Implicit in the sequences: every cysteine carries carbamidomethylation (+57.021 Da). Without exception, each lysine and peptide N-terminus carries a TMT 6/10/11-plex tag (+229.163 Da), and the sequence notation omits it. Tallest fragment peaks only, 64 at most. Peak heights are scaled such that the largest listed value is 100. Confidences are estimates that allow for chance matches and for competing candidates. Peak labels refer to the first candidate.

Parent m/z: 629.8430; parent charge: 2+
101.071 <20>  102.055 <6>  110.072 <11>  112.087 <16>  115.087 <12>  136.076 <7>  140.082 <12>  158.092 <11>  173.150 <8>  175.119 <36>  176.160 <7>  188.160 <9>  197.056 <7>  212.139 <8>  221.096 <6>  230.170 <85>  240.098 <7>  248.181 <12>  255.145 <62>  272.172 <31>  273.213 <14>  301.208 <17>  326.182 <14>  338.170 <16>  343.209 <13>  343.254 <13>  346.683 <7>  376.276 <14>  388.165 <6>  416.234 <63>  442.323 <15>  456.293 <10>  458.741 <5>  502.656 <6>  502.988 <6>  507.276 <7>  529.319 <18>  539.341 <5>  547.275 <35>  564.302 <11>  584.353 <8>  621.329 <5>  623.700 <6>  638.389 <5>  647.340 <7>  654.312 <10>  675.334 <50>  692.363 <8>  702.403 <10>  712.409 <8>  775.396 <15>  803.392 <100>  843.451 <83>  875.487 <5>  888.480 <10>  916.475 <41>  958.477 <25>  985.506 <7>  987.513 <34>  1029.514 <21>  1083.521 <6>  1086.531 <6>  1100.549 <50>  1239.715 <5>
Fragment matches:
y1+ +R	175.12
y2+ +P	272.17
y3+ +A	343.21
y4+ +L	456.29
y5+ +Q	584.35
y6+ +Q	712.41
y7+ +M	843.45
y8+ +D	958.48
b1+ +A	301.21
b2+ +D	416.23
b3+ +M	547.28
b4+ +Q	675.33
b5+ +Q	803.39
b6+ +L	916.48
b7+ +A	987.51
y1-NH3+	158.09
y2-NH3+	255.15
y3-NH3+	326.18
a1+	273.21
a4+	647.34
a5+	775.40
a6+	888.48
precursor-NH3++	621.33
internal MQQ	388.17
immonium Q	101.07
immonium R-NH3	112.09
whole tag	230.17
Best hit: ADMQQLAPR
Confidence in the match: 0.99
Could also be: nothing close
Theoretical neutral mass: 1257.6702 Da | Precursor mass error: +1.0 ppm | Matched intensity: 69% | Source protein: ATP-dependent helicase/nuclease subunit A (addA, Q99VC3) | Observed mass: 1257.671 Da

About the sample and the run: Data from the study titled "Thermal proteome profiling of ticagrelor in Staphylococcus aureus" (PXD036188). Biological source: Staphylococcus aureus. Experimental condition: tmt mix: ticagrelor doses and temperatures (2D thermal proteome profiling). Proteolytic enzyme: trypsin. Note that the instrument was Q Exactive.